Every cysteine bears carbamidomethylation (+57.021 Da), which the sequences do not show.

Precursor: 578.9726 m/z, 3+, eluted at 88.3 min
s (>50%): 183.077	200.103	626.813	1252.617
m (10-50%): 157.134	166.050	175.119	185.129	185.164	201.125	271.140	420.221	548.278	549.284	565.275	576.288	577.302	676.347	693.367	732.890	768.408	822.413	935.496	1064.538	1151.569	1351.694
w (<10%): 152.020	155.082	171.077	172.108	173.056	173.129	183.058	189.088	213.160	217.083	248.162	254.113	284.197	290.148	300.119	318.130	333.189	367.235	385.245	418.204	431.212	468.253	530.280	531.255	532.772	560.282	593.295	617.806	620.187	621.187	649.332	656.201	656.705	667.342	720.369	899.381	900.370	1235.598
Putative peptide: AQALVTSELEKFQDR
Conf.: 99%
Alternatives: none in contention
Formula: C75H123N21O26
Bond coverage: 13 of 14
Order taken from the database: A1-Q2
Peaks accounted for:
157.134 int AL-CO
171.077 int TS-H2O
172.108 a2
173.129 int VT-CO
175.119 y1
183.077 b2-NH3
185.129 int AL
185.164 int LV-CO
189.088 int TS
200.103 b2
201.125 int VT
213.160 int LV
217.083 int SE
254.113 b3-NH3
271.140 b3
284.197 int ALV
290.148 y2
300.119 int TSE-H2O
318.130 int TSE
385.245 int ALVT
418.204 y3
431.212 int TSEL
468.253 y7++
532.772 y8++
565.275 y4
576.288 y9++
617.806 y10-H2O++
626.813 y10++
667.342 y11-H2O++
676.347 y11++
693.367 y5
732.890 y12++
768.408 y13++
822.413 y6
935.496 y7
1064.538 y8
1151.569 y9
1235.598 y10-NH3
1252.617 y10
1351.694 y11

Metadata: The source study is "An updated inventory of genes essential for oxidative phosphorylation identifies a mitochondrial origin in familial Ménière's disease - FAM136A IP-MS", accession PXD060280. Species sampled: Homo sapiens. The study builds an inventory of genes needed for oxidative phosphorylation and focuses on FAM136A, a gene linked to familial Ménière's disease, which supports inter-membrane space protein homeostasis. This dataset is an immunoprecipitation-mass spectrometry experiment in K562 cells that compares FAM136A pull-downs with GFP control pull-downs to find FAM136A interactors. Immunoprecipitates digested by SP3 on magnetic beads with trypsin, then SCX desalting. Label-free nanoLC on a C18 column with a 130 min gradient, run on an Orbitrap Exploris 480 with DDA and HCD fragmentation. The digest was prepared with trypsin. Mass spectrometer: Orbitrap Exploris 480. Fragmentation method: HCD.